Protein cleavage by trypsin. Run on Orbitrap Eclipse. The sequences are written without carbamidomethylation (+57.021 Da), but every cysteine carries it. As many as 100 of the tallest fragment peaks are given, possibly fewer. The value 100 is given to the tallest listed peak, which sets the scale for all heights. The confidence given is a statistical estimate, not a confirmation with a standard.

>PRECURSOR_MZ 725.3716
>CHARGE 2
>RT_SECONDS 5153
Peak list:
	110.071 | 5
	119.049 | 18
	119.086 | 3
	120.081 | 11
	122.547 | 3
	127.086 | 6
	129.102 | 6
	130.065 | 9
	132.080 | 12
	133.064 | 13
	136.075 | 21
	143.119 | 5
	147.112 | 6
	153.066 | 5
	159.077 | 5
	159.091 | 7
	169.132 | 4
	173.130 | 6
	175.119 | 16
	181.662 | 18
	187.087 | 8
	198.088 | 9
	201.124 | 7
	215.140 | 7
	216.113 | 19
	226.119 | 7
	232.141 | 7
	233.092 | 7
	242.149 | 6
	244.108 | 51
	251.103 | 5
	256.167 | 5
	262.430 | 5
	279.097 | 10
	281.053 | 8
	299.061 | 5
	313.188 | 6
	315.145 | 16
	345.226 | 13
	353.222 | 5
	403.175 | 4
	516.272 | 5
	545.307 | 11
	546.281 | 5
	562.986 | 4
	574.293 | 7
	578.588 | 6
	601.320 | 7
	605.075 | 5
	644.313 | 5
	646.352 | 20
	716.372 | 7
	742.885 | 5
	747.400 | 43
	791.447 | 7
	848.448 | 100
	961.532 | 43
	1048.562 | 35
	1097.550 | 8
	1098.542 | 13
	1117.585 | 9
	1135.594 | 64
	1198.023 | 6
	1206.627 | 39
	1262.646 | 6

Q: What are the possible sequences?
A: GWASSLTTTAELGR (almost certain, 99%)

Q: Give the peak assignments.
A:
159.077  internal AS
159.091  imm. W
173.130  internal SL-CO
175.119  y1
201.124  internal SL
215.140  internal LT
216.113  a2
232.141  y2
244.108  b2
315.145  b3
345.226  y3
516.272  y10-NH3^2+
545.307  y5
646.352  y6
716.372  precursor-H2O^2+
747.400  y7
848.448  y8
961.532  y9
1048.562  y10
1117.585  y11-H2O
1135.594  y11
1206.627  y12

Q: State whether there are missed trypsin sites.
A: Missed cleavages: none.

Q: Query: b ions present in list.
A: b2 and b3.